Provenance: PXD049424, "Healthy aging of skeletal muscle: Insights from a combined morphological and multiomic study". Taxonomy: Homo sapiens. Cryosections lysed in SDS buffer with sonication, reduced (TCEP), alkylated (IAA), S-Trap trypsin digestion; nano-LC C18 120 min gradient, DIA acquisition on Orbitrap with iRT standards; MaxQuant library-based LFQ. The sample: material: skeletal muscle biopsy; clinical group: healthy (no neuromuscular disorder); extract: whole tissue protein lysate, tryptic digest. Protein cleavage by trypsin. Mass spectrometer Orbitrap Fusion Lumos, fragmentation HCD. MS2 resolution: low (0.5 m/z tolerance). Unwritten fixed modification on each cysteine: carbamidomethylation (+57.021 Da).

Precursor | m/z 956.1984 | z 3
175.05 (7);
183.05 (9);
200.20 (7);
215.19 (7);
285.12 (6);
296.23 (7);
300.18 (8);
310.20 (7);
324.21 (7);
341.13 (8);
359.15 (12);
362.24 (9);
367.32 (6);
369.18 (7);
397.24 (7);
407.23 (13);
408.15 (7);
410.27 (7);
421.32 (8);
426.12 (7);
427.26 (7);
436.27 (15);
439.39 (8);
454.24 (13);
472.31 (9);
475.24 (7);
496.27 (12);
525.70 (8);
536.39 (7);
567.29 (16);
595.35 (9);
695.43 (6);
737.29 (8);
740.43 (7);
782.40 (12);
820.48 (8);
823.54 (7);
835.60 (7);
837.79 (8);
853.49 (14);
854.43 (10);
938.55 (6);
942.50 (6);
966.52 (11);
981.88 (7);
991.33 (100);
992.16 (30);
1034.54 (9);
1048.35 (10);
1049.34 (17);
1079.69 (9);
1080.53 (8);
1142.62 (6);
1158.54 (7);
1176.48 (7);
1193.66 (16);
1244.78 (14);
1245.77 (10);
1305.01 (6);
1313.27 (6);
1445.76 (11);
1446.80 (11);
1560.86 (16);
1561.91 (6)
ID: GTVTLLWDPPLIDGGSPIINYVIEKR (prob. 99%)
Modified residues: none | Error: +3.3 ppm | Share of listed intensity explained: 43% | Bond coverage: 11 of 25 | From protein: Titin (TTN, Q8WZ42) | Position in protein: 28307-28332 | Observed mass: 2865.573 Da | Order taken from the database: G1-T4, L6-W7, P10-L11, G14-S16, P17-I18, I19-K25
Matched peaks: 991.33 y(18)^2+, 567.29 b(6)-H2O, 1560.86 y(14), 1193.66 b(11), 1244.78 y(10), 454.24 b(5)-H2O, 359.15 b(4), 966.52 b(9)-NH3, 1445.76 y(13), 1446.80 y(13) 13C, 1245.77 y(10) 13C, 1048.35 y(19)^2+, 1034.54 y(8), 472.31 b(5), 341.13 b(4)-H2O, 175.05 y(1), 1561.91 y(14) 13C, 285.12 y(2)-H2O, 942.50 y(17)^2+